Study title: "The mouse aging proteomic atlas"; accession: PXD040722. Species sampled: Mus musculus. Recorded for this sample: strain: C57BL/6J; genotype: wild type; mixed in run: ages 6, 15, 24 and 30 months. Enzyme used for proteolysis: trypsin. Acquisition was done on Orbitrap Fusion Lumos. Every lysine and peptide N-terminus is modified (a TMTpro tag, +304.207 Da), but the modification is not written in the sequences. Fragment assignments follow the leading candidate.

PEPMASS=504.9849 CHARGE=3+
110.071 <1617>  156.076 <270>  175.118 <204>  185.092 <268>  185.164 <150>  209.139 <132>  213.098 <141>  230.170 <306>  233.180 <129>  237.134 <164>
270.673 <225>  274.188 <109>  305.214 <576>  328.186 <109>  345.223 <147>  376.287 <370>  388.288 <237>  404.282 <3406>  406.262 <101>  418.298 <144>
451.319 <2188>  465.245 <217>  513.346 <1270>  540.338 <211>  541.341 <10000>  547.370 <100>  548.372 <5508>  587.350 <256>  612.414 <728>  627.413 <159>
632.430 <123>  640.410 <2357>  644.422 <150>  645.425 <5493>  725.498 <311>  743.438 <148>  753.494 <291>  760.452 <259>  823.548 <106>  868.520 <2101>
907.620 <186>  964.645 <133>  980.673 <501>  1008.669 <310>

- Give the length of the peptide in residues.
  Residue count: 8.

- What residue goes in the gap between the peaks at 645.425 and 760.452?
  Observed 115.027, residue mass 115.027, matched to aspartate (D).

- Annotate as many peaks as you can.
  541.341,b2
548.372,y2
645.425,y3
404.282,b1
640.410,b3
451.319,y1
868.520,b5
110.071,imm H
513.346,a2
612.414,a3
305.214,tag ion
376.287,a1
725.498,a4
753.494,b4
760.452,y4
465.245,int HVID
237.134,int HV
627.413,y3-H2O
209.139,int HV-CO
328.186,int VID

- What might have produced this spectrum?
  VHVIDPPK
Est. probability: 0.99
Competing matches: none

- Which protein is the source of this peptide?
  Myosin-binding protein C, slow-type (Mybpc1, A0A571BEN1), residues 503 to 510.

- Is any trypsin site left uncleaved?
  Missed cleavages: none.

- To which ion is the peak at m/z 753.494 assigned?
  That's b4 at m/z 753.494, in other words the first 4 residues (VHVI), charge 1+.

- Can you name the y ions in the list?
  y1, y2, y3 and y4.